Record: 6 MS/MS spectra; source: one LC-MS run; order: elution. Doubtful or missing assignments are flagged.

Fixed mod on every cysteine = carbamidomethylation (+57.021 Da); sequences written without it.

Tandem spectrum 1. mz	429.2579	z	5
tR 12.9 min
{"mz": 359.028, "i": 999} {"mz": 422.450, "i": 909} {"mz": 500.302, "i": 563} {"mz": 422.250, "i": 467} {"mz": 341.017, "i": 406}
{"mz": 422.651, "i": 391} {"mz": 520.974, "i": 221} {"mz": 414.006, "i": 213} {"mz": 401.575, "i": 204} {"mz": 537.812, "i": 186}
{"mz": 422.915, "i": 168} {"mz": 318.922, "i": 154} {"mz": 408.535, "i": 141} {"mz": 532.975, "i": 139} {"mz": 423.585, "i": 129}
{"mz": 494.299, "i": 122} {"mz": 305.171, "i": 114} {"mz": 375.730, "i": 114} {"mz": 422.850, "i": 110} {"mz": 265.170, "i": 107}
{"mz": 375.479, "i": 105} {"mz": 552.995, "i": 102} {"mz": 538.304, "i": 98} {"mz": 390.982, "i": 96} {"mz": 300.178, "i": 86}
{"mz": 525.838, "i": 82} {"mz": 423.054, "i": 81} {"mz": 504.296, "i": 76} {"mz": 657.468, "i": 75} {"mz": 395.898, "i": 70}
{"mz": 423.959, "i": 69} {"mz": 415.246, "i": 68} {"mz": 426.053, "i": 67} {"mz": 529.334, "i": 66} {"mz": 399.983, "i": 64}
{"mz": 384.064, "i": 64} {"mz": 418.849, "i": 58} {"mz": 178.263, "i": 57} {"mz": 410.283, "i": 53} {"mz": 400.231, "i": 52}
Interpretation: KKTGASAPAKKGTASTKVVKPS (confidence 60%); something else (confidence 40%)
Identified fragments: y5 = 529.33, y5 2+ = 265.17, y11 2+ = 537.81, y12 3+ +K = 401.58, y15 3+ +PAK = 500.30, y17 3+ +SA = 553.00

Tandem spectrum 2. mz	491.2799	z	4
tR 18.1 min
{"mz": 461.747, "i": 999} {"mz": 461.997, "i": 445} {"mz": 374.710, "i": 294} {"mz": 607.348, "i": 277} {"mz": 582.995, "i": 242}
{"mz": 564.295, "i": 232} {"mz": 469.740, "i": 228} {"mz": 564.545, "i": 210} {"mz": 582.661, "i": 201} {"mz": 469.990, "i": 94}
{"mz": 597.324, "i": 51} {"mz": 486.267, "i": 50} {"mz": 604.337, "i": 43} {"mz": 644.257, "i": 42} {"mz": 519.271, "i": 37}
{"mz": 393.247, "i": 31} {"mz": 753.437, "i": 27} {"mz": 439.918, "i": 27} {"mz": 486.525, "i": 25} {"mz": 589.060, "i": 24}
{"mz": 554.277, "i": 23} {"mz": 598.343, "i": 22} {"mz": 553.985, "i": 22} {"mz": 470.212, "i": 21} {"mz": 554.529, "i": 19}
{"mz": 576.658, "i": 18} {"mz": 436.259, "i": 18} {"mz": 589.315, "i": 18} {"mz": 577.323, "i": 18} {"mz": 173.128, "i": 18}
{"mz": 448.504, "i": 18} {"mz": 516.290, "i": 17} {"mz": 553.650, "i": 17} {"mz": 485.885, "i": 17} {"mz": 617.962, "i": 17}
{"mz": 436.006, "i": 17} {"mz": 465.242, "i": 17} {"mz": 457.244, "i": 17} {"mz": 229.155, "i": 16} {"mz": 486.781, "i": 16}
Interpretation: SKSLVEGKRLDTKCRAL via the M+1 peak (confidence 65%); something else (confidence 35%)
Identified fragments: y4 = 519.27, y6 2+ +TK = 374.71, y11 3+ = 439.92, y14 3+ +LVE = 553.65, y15 3+ +S = 582.66, b11 2+ = 607.35, b11-H2O 2+ = 598.34, parent-H2O 4+ = 486.53, internal RLDT = 486.27, parent-H2O 4+ isotope = 486.78, y14 3+ isotope = 553.99, y15 3+ isotope = 583.00

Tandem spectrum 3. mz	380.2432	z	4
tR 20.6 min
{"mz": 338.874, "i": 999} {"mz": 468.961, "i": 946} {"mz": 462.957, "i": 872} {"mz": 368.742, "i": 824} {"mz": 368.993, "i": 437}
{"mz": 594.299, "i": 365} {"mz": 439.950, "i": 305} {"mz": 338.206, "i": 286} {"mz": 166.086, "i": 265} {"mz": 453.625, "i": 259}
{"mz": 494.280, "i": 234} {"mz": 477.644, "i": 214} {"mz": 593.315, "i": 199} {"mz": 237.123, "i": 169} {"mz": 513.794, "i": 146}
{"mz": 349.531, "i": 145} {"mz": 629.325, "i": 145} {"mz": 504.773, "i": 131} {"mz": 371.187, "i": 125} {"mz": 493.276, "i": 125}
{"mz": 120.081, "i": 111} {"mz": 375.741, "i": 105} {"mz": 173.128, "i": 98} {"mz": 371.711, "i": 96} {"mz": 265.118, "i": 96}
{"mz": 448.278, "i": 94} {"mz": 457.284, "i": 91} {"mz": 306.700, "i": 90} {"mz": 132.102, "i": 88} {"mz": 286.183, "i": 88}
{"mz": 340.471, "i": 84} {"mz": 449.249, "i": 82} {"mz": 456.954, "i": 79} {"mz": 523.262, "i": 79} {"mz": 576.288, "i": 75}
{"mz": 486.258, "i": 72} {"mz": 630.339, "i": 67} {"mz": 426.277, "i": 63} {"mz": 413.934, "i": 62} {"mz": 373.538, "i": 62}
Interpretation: none found

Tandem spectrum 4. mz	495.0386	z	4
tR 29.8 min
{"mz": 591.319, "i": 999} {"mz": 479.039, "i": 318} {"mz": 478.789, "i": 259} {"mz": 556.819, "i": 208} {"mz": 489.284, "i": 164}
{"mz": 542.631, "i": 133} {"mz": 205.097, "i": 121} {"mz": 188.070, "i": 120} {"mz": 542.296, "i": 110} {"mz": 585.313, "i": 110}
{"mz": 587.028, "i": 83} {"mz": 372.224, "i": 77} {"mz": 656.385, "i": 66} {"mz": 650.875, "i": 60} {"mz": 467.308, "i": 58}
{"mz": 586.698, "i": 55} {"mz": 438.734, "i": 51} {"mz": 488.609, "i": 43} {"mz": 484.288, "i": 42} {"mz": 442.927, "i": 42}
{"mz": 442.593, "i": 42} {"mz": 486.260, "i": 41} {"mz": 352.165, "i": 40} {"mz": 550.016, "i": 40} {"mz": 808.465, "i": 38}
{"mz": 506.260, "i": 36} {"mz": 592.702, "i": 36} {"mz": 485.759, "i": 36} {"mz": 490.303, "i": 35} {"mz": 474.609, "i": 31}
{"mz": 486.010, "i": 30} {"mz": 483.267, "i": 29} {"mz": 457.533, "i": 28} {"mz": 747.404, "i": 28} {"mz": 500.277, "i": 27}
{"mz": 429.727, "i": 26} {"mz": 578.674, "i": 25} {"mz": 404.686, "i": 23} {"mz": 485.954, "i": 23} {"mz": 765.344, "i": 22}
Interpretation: no confident match

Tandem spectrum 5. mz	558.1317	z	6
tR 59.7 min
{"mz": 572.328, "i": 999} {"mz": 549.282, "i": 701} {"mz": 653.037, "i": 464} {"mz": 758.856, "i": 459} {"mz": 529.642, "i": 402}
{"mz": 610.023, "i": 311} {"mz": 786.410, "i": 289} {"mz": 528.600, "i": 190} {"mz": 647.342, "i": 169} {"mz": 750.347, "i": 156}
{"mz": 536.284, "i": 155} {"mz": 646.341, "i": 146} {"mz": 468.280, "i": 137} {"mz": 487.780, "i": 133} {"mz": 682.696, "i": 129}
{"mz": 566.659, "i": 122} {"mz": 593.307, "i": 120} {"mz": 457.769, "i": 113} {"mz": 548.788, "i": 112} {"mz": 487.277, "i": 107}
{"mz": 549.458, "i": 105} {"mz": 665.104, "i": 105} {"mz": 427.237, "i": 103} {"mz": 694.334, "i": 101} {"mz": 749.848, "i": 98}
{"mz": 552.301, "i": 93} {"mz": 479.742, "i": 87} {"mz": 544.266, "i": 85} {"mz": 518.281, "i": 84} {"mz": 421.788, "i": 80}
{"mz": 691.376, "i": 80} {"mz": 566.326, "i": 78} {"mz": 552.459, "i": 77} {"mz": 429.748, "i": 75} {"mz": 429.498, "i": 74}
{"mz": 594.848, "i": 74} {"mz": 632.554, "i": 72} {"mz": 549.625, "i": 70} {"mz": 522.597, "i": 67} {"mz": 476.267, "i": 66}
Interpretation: M[Oxidation]ANGDLARLINSDEIQSAVRPAKSAGPKHAPL (confidence 90%)
Bond coverage: 8 of 31 | Species: Chlamydomonas reinhardtii
Identified fragments: y16 3+ = 529.64, y17 3+ +Q = 572.33, y18 3+ +I = 610.02, y19 3+ +E = 653.04, y20 3+ +D = 691.38, b9 2+ = 479.74, b10 2+ +I = 536.28, b11 2+ +N = 593.31, b13 2+ +SD = 694.33, b14 2+ +E = 758.86, b14-H2O 2+ = 749.85, b14-NH3 2+ = 750.35

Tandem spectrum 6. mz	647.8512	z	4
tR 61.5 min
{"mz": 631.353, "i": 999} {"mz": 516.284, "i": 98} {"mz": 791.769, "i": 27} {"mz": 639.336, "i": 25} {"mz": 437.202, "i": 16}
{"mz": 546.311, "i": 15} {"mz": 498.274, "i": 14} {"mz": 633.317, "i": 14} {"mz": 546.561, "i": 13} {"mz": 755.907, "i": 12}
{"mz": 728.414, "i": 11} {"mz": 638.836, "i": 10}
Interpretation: AAELRSLAKQAGFEDPATEVSKRL via the M+1 peak (confidence 60%); something else (confidence 40%)
Identified fragments: none

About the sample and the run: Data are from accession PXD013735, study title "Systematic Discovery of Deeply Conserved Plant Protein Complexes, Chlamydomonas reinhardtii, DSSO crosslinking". Species of origin: Chlamydomonas reinhardtii. Recorded for this sample: run type: fraction series; strain: UTEX 90; material: whole-cell native extract; treatment: DSSO crosslinking (0.5 mM, 1 hour); extract: size exclusion chromatography fraction of native extract; fraction: SEC fraction 6. The proteins had been digested by chymotrypsin. Measured on Orbitrap Fusion Lumos (CID).